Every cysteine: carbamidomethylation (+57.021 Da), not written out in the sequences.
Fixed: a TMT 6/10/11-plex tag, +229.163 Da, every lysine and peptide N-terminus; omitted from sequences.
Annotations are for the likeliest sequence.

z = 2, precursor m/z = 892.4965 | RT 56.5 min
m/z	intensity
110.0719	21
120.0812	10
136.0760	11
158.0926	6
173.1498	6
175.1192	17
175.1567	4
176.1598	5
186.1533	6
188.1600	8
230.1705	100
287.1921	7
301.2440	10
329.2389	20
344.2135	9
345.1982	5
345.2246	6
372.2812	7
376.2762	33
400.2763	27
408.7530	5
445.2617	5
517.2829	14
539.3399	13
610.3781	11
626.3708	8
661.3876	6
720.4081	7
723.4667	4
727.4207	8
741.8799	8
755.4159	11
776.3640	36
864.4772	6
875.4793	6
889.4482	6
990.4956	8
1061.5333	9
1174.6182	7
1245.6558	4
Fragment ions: y1 +K at 376.2762, y2 +Y at 539.3399, y3 +A at 610.3781, y4 +L at 723.4667, b1 +G at 287.1921, b2 +G at 344.2135, b3 +T at 445.2617, b6 +SED at 776.3640, b7 +I at 889.4482, b8 +T at 990.4956, b9 +A at 1061.5333, b10 +L at 1174.6182, b11 +A at 1245.6558, immonium Y at 136.0760, cleaved tag at 230.1705
Top candidate: GGTSEDITALAYK, 0.99
Mods: only the fixed ones
Chemical formula: C73[13C]8H132N16[15N]2O26
Error: +0.9 ppm
Share of listed intensity explained: 53%
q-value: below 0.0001
Protein: Complement component C8 beta chain (C8b, Q8BH35)
Taxon: Mus musculus
Order not fixed by the main ion series: S4-D6

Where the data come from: Sample: Mus musculus. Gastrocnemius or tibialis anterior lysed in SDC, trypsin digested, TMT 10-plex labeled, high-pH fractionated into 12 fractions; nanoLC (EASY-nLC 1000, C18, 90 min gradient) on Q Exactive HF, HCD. Sample details: material: skeletal muscle. Proteins were subjected to digestion with trypsin. Acquisition was done on Q Exactive HF.